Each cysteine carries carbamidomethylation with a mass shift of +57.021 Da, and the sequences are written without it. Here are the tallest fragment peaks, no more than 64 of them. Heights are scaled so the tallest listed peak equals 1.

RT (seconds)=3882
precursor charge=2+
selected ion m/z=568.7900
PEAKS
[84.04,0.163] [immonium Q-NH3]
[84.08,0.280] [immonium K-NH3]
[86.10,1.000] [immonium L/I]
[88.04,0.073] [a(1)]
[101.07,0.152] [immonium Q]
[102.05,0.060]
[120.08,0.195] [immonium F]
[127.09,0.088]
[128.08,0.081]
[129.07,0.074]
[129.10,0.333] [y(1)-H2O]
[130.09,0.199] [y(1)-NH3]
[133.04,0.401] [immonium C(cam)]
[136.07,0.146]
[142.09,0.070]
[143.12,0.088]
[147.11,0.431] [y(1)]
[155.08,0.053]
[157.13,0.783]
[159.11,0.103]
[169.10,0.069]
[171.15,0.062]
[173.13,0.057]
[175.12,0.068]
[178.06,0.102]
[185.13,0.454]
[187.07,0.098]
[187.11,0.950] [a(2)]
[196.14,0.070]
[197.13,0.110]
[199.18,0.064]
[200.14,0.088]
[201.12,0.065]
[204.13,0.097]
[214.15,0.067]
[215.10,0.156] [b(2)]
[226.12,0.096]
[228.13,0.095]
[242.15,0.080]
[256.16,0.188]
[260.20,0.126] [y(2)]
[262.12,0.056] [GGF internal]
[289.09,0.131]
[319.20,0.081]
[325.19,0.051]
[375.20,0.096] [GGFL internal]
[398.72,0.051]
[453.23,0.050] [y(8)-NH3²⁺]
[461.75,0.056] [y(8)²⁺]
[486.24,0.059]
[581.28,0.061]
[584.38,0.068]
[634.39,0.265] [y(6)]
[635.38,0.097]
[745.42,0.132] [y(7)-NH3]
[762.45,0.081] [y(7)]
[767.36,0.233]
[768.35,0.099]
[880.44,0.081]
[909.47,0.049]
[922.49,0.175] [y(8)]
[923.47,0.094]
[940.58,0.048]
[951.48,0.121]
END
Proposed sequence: DVCQGGFLIK [very high]
PTMs: only the fixed ones
Matched intensity: 53%
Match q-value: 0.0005
Measured neutral mass: 1135.565 Da
Order not fixed by the main ion series: D1-V2, G5-L8

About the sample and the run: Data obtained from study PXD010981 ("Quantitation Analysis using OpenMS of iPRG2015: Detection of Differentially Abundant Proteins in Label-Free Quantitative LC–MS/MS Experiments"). Organism of origin: Saccharomyces cerevisiae. Recorded for this sample: strain: S288c (ATCC 204508); material: tryptic digest of whole cells with spiked-in protein digests; spike-in mixture: sample 1. The sample was digested using trypsin. Instrument used: Q Exactive. Fragmentation used: HCD.